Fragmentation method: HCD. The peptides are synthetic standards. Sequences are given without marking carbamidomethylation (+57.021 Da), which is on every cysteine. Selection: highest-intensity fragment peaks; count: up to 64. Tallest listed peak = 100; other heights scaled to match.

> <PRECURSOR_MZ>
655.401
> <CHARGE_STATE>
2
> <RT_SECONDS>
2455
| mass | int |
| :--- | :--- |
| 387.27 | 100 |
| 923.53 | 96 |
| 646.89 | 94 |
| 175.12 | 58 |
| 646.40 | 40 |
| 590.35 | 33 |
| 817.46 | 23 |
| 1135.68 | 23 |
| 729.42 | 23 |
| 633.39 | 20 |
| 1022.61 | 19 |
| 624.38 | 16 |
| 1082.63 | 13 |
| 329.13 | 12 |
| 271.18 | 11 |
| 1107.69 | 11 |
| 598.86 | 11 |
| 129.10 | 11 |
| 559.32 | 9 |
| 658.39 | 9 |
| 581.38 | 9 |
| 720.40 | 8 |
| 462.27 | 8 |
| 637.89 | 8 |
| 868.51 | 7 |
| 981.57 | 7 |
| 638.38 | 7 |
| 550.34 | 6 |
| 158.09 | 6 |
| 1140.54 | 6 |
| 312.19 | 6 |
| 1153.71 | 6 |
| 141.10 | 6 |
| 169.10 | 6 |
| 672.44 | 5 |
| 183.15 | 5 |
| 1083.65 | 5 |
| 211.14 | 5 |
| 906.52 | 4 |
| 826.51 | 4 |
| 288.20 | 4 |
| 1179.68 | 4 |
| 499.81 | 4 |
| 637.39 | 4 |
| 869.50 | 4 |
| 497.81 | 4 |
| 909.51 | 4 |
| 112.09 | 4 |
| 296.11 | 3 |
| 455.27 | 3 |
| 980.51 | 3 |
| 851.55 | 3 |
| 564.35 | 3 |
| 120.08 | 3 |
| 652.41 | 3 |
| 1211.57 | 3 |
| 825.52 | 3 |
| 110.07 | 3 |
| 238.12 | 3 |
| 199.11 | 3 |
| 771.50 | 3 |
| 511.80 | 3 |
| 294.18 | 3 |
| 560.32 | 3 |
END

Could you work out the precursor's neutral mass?
The expression (m/z − 1.00728) × 2 evaluates to 1308.787 Da.

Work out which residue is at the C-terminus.
R (arginine).

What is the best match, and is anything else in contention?
LPTLRAVGDVLR, 0.99

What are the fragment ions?
y(1) 175.12 | y(2) 288.20 | y(3) 387.27 | y(5) 559.32 | y(6) 658.39 | y(7) 729.42 | y(9) 2+ 499.81 | y(10) 2+ 550.34 | y(11) 2+ 598.86 | b(2) 211.14 | b(3) 312.19 | b(5) 581.38 | b(6) 652.41 | b(9) 923.53 | b(9) 2+ 462.27 | b(10) 1022.61 | b(10) 2+ 511.80 | b(11) 1135.68 | y(1)-NH3 158.09 | y(2)-NH3 271.18 | y(8)-NH3 868.51 | y(10)-NH3 1082.63 | y(11)-NH3 1179.68 | y(11)-NH3 2+ 590.35 | b(3)-H2O 294.18 | b(5)-NH3 564.35 | b(9)-NH3 906.52 | a(2) 183.15 | a(11) 1107.69 | parent-H2O 2+ 646.40 | parent-NH3 2+ 646.89 | int(PT) 199.11 | immonium R-NH3 112.09